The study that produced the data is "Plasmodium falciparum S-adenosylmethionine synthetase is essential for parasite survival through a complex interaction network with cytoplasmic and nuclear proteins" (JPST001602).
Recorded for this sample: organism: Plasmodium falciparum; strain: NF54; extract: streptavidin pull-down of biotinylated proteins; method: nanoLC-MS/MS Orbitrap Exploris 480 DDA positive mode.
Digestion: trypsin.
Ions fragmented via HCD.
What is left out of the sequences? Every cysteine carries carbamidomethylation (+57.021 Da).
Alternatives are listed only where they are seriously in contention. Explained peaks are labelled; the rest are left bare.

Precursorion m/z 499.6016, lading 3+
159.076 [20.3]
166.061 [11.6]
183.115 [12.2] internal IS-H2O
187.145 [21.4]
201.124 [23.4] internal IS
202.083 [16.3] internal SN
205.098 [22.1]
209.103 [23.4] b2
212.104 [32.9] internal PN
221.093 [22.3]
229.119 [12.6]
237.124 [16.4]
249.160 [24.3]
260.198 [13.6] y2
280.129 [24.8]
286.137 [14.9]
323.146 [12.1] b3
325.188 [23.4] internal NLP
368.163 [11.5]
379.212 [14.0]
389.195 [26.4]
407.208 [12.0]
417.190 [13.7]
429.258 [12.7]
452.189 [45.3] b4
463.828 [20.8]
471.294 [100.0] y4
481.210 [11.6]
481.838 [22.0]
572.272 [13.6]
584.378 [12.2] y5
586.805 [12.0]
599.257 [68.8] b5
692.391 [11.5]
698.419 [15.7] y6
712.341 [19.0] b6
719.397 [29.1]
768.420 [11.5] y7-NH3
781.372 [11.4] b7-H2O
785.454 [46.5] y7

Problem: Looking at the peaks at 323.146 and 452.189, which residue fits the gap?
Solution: Measured gap 129.043 versus residue mass 129.043: a match to glutamate (E).

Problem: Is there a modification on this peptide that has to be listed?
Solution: No, none.

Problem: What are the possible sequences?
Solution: {"AHNEFISNLPNIK": 0.99}

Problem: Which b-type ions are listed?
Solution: b2, b3, b4, b5 and b6.